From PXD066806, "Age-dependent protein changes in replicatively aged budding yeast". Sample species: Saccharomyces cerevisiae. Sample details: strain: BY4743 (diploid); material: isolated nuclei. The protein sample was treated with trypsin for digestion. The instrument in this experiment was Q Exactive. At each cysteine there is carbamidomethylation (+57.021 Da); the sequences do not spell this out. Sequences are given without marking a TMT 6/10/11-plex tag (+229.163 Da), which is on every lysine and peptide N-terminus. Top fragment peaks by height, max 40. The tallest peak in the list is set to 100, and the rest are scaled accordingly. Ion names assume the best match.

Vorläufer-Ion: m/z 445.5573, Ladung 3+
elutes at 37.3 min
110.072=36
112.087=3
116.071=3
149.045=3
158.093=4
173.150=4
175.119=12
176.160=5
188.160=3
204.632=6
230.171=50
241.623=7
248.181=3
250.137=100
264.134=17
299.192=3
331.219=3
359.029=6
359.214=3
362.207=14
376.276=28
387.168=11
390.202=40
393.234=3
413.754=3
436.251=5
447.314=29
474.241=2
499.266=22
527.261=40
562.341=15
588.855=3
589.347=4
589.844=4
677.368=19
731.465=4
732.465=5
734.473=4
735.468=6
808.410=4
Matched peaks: 376.276 -> y1; 447.314 -> y2; 562.341 -> y3; 677.368 -> y4; 808.410 -> y5; 390.202 -> b1; 527.261 -> b2; 264.134 -> b2++; 387.168 -> b4++; 362.207 -> a1; 499.266 -> a2; 110.072 -> Imm-H; 230.171 -> tag ion
First choice: CHMDDAK (99%)
Modifications: only the fixed ones; Formula: C49[13C]8H93N13[15N]2O17S2; Calculated monoisotopic mass: 1333.6524 Da; Error: -1.8 ppm; Intensity explained: 60%; Bond coverage: 6 of 6; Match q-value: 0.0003; Protein: Homocitrate synthase, cytosolic isozyme (LYS20, P48570); Residues: 94-100; Taxon: Saccharomyces cerevisiae; Precursor neutral mass: 1333.650 Da; Residues the ladder does not order: none